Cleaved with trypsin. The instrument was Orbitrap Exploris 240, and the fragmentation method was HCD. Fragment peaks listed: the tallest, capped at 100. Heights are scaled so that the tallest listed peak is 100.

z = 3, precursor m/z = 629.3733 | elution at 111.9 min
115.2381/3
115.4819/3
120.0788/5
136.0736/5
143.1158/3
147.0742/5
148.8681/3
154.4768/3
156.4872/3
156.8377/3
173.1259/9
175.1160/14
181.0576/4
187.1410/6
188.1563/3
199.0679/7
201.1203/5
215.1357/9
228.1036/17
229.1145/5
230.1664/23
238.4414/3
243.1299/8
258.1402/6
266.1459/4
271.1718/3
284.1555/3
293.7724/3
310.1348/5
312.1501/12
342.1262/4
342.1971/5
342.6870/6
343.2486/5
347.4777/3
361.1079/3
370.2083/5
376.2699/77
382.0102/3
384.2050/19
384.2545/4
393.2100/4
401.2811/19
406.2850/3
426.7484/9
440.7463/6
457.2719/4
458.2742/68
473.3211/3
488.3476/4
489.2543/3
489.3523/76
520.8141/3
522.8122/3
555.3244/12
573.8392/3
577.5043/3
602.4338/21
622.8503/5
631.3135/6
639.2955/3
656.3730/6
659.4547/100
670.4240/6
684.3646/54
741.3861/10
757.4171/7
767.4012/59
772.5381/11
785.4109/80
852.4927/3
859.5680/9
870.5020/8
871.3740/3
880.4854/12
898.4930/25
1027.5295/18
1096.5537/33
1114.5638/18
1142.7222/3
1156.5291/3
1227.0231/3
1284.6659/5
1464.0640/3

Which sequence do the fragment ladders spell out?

From precursor m/z 629.3733 and charge 3+, the neutral mass comes to 1885.098 Da.

Beginning at water plus a proton (19.018), read the y ions from the C-terminus:
y1 376.2699: +357.2521 = K(+229.16)
y2 489.3523: +113.0824 = L/I
y3 602.4338: +113.0815 = L/I
y4 659.4547: +57.0209 = G
y5 772.5381: +113.0834 = L/I
y6 859.5680: +87.0299 = S
Difference between MH+ and the last y ion: 1026.54 = residues left unassigned

Starting from a proton (1.007), the b series reads from the N-terminus:
b1 343.2486: +342.2413 = L/I with the terminal +229.16
b2 458.2742: +115.0256 = D
b3 555.3244: +97.0502 = P
b4 684.3646: +129.0402 = E
b5 785.4109: +101.0463 = T
b6 898.4930: +113.0821 = L/I
b7 1027.5295: +129.0365 = E
b8 1114.5638: +87.0343 = S
b10 1284.6659: +170.1021 = tentatively A + V, or G + L/I, order unknown
Difference between MH+ less water and the last b ion: 583.43 = residues left unassigned

Answer: the peptide is [+229.1629]-LDPETLESLGLIK[+229.1629], with calculated mass 1885.118 Da. The masses do not tell L from I, so that choice is not read from the ladders.

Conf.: 99%
Peak identities: 376.2699 y1; 489.3523 y2; 602.4338 y3; 659.4547 y4; 772.5381 y5; 859.5680 y6; 343.2486 b1; 458.2742 b2; 555.3244 b3; 684.3646 b4; 785.4109 b5; 898.4930 b6; 1027.5295 b7; 1114.5638 b8; 1284.6659 b10; 767.4012 b5-H2O; 880.4854 b6-H2O; 1096.5537 b8-H2O; 656.3730 a4; 757.4171 a5; 870.5020 a6; 173.1259 internal-SL-CO; 187.1410 internal-TL-CO; 201.1203 internal-SL; 215.1357 internal-TL; 243.1299 internal-LE; 258.1402 internal-SLG; 342.1262 internal-DPE; 230.1664 intact tag